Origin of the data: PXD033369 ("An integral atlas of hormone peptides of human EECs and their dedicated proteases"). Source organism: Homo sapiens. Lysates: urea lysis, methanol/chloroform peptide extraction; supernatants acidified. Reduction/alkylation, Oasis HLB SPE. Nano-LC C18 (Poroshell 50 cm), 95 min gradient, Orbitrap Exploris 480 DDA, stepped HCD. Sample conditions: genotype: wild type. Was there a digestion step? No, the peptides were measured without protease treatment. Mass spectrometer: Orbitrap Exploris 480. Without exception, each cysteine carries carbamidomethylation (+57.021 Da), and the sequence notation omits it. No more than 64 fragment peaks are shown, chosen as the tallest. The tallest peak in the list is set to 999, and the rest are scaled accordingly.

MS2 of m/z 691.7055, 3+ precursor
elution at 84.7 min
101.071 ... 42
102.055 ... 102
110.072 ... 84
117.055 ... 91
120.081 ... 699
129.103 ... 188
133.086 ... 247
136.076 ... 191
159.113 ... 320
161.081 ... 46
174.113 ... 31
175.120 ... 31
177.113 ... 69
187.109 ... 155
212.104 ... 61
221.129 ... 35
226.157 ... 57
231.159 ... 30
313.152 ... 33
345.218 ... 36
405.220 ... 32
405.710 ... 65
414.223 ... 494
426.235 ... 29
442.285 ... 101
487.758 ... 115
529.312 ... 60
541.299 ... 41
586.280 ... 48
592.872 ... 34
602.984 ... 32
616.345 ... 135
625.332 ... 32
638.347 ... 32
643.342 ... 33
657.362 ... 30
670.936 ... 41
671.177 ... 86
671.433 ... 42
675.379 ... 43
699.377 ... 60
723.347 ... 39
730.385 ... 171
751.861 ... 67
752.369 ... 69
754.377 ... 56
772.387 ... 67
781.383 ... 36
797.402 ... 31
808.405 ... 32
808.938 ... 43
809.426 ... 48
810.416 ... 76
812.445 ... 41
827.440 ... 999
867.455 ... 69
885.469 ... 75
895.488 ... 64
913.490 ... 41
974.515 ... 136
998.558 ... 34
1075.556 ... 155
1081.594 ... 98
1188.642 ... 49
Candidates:
  SVSGIQAELLTFPNSSPGLR | 99%
Mass error: +2.1 ppm
Intensity explained: 67%
Bonds covered: 11 of 19
Source protein: Cadherin-1 (CDH1, P12830)
Observed mass: 2072.095 Da
Explained peaks:
mz,ion
827.44,y8
120.08,imm(F)
414.22,y8^2+
159.11,a2
730.39,y7
187.11,b2
1075.56,y10
974.52,y9
616.35,y6
487.76,y9^2+
102.06,imm(E)
1081.59,b11-H2O
810.42,y8-NH3
885.47,b9
867.46,b9-H2O
772.39,b8
405.71,y8-NH3^2+
212.10,internal-PN
529.31,y5
754.38,b8-H2O
1188.64,y11
809.43,y8-H2O
101.07,imm(Q)
998.56,b10
643.34,b7
313.15,b4-H2O
405.22,y8-H2O^2+
625.33,b7-H2O
175.12,y1
426.24,b5-H2O